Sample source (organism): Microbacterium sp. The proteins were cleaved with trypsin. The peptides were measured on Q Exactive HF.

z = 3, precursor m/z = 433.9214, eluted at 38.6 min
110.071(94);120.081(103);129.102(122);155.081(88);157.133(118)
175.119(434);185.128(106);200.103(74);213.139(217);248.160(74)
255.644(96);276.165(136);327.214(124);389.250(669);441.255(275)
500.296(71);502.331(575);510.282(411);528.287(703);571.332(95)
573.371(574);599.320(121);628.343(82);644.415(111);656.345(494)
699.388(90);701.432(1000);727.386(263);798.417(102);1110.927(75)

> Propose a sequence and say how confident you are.
#1 RAVNSAGAALLTR, 99%

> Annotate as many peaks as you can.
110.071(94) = unassigned;120.081(103) = unassigned;129.102(122) = unassigned;155.081(88) = unassigned;157.133(118) = AL-CO internal
175.119(434) = y1;185.128(106) = AL internal;200.103(74) = AGA internal;213.139(217) = unassigned;248.160(74) = unassigned
255.644(96) = b5-H2O++;276.165(136) = y2;327.214(124) = b3;389.250(669) = y3;441.255(275) = b4
500.296(71) = a5;502.331(575) = y4;510.282(411) = b5-H2O;528.287(703) = b5;571.332(95) = a6
573.371(574) = y5;599.320(121) = b6;628.343(82) = unassigned;644.415(111) = y6;656.345(494) = b7
699.388(90) = a8;701.432(1000) = y7;727.386(263) = b8;798.417(102) = b9;1110.927(75) = unassigned

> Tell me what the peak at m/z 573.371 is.
The peak at m/z 573.371 belongs to y5, i.e. the last 5 residues (ALLTR), charge 1+.

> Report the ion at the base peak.
m/z: 701.432 | Ion: y7 | Description: the last 7 residues (GAALLTR), charge 1+